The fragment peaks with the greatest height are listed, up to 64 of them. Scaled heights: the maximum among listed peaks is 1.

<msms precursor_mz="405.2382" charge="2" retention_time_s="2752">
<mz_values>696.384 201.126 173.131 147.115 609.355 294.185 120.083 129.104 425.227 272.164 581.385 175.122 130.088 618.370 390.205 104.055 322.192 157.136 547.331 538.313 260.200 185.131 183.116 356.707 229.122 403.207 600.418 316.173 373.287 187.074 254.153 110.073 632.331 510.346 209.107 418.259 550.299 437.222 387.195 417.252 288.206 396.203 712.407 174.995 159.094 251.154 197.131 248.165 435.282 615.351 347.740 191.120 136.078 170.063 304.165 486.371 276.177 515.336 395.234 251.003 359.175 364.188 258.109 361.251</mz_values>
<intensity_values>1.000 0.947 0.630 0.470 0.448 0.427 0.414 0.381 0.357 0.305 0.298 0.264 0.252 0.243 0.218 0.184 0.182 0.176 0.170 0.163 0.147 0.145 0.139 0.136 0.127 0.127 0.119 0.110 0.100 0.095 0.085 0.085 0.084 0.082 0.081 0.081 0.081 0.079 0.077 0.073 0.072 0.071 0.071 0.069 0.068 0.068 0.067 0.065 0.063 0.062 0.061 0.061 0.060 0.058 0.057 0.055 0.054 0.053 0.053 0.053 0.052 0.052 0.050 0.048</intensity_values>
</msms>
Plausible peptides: {"ISAIMFK": "85%", "ISALMFK": "15%"}
These differ only by I and L, which have the same mass.
Mods: none
Error: +12.5 ppm
Share of listed intensity explained: 62%
Observed mass: 808.462 Da
Ions assigned under the best match: y1 at 147.115 | y2 at 294.185 | y3 at 425.227 | y4 at 538.313 | y5 at 609.355 | y6 at 696.384 | b2 at 201.126 | b3 at 272.164 | y1-H2O at 129.104 | y1-NH3 at 130.088 | y2-H2O at 276.177 | b2-H2O at 183.116 | b3-H2O at 254.153 | a2 at 173.131 | internal AI-CO at 157.136 | internal AI at 185.131 | internal AIM at 316.173 | internal SAIM at 403.207 | M immonium at 104.055 | F immonium at 120.083

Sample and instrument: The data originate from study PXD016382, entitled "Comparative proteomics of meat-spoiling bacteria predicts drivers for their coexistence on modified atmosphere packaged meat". Recorded for this sample: material: bacterial cells; medium: meat simulation medium; time: exponential growth phase. Proteins were digested with trypsin. Fragmentation was carried out by HCD, with Q Exactive HF-X as the instrument.